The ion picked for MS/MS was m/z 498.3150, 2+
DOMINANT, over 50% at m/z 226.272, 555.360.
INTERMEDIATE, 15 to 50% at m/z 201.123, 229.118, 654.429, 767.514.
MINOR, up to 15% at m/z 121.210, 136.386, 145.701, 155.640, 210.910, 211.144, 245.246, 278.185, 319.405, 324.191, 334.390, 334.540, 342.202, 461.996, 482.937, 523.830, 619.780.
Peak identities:
a2 201.123
int PL 211.144
b2 229.118
y5++ 278.185
b3-H2O 324.191
b3 342.202
y5 555.360
y6 654.429
y7 767.514
Ranked matches:
1) EVLVPLLGR: 90%
Mods: none
Calculated mass: 994.6175 Da
Backbone bonds with an ion: 3 of 8
Protein: RNA 3'-terminal-phosphate cyclase (ATP) (CHLRE_01g053288v5, A0A2K3E872)
Order not fixed by the main ion series: E1-V2, P5-R9

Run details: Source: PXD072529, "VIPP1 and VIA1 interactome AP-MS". The study's record names Synechocystis sp. PCC 6803 and Chlamydomonas reinhardtii. The study identifies interaction partners of the chloroplast protein VIA1 and the thylakoid remodelling factor VIPP1, using FLAG and anti-VIPP1 co-immunoprecipitation with mass spectrometry in Chlamydomonas reinhardtii under standard and high light, in wild type and via1 backgrounds, with bead-only or untagged controls. A FLAG IP of a tagged VIA1 ortholog in Synechocystis sp. PCC 6803 tests conservation. Experimental condition: extract: co-immunoprecipitation eluate, in-gel trypsin digest. Enzyme: trypsin. Fragmentation | HCD.